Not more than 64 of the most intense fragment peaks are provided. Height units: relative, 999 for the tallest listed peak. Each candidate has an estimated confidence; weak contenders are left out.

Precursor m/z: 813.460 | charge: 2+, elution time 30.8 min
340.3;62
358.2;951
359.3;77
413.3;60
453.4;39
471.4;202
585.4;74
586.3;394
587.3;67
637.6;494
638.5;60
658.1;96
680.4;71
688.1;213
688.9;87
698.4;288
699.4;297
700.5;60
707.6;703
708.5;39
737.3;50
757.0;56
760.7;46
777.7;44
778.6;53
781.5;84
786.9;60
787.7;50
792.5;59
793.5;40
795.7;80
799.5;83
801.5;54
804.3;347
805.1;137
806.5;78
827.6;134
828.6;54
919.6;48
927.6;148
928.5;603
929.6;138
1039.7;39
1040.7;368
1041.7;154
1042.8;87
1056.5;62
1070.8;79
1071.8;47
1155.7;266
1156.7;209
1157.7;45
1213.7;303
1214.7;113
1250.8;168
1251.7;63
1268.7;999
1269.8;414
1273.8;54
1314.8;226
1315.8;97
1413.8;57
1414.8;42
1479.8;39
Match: IVVTGDITQIDLPGGK [confident, 99%]
Modified residues: none
Calculated monoisotopic mass: 1624.9036 Da
Cleavages seen: 13 of 15
Observed mass: 1624.905 Da
What each peak is:
340.3: y(4)-H2O
358.2: y(4)
359.3: y(4)+i
413.3: b(4)
471.4: y(5)
585.4: b(6)
586.3: y(6)
587.3: y(6)+i
658.1: y(13)^2
680.4: b(7)-H2O
698.4: b(7)
699.4: y(7)
700.5: y(7)+i
707.6: y(14)^2
757.0: y(15)^2
781.5: b(8)-H2O
799.5: b(8)
804.3: prec-H2O^2
827.6: y(8)
828.6: y(8)+i
927.6: b(9)
928.5: y(9)
929.6: y(9)+i
1040.7: b(10)
1155.7: b(11)
1156.7: y(11)
1157.7: y(11)+i
1213.7: y(12)
1214.7: y(12)+i
1250.8: b(12)-H2O
1268.7: b(12)
1269.8: b(12)+i
1314.8: y(13)
1315.8: y(13)+i
1413.8: y(14)
1414.8: y(14)+i
1479.8: b(15)

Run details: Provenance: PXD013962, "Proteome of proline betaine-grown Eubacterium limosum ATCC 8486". Derived from Eubacterium limosum. Sample details: strain: ATCC 8486; material: cells; medium: defined medium with 50 mM proline betaine; treatment: growth substrate proline betaine. The digesting enzyme was trypsin. The instrument in this experiment was Orbitrap Fusion. Fragment masses are of low resolution, good to about 0.5 m/z.